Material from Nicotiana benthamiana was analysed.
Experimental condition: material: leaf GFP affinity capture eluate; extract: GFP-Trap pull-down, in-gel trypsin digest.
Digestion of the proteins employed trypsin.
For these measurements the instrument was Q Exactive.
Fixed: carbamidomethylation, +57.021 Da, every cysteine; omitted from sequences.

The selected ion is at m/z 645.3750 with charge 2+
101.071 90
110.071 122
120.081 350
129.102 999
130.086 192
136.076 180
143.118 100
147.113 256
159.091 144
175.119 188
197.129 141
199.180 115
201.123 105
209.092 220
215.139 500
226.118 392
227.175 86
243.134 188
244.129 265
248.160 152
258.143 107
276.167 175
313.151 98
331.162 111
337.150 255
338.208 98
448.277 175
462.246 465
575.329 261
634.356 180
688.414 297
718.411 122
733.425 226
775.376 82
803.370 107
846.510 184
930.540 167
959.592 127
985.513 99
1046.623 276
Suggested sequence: DKSLIVWSLTK
Reliability: 50%
Next best: DKSIIVWSITK (25%); DKSIIVWSLTK (25%)
Mass alone cannot separate the I and L versions.
Observed mass: 1288.735 Da
Peak labels, taking the likeliest candidate:
m/z 129.102: y1-H2O
m/z 130.086: y1-NH3
m/z 147.113: y1
m/z 159.091: immonium W
m/z 226.118: b2-H2O
m/z 244.129: b2
m/z 248.160: y2
m/z 313.151: b3-H2O
m/z 331.162: b3
m/z 448.277: y4
m/z 634.356: y5
m/z 733.425: y6
m/z 846.510: y7
m/z 959.592: y8
m/z 1046.623: y9